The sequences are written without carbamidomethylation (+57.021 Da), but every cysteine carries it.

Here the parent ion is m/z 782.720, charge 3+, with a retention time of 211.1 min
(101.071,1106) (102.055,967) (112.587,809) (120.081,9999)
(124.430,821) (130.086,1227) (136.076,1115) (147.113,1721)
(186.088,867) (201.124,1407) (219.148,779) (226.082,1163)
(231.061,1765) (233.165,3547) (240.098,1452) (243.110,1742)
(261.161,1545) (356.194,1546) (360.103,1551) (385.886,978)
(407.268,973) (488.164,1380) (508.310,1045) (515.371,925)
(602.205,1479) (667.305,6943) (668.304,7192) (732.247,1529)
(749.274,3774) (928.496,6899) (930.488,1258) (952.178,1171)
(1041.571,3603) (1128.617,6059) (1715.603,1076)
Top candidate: DDEQNFIQNLSLFLCTFLK at M+1 [good, 85%]; else something unlisted [speculative, 15%]
Mods: only the fixed ones
Chemical formula: C106H161N25O33S
Share of listed intensity explained: 67%
Bond coverage: 11 of 18
Protein: Exportin-1 (XPO1, O14980)
Position in protein: 313-331
Species: Homo sapiens
Neutral mass: 2345.138 Da (M+1 peak)
Residues the ladder does not order: I7-L10, F13-C15, F17-L18
Peaks accounted for: 120.081 F immonium; 928.496 y7; 1128.617 y9; 749.274 b6; 1041.571 y8; 233.165 FI-CO internal; 231.061 b2; 243.110 QN internal; 147.113 y1; 360.103 b3; 356.194 IQN internal; 261.161 FI internal; 732.247 b6-NH3; 602.205 b5; 201.124 LS internal; 488.164 b4; 130.086 y1-NH3; 101.071 Q immonium; 508.310 y4; 407.268 y3; 102.055 E immonium

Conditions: Sample source (organism): Homo sapiens. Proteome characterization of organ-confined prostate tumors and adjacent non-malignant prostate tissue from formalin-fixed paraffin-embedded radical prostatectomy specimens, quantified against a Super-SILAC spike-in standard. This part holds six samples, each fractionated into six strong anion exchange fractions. The sample: material: prostate tissue, FFPE radical prostatectomy; method: Super-SILAC spike-in standard, Q Exactive; extract: whole cell protein extract, FASP digest, SAX fractionation. The digesting enzyme was trypsin. Peptides were fragmented with HCD.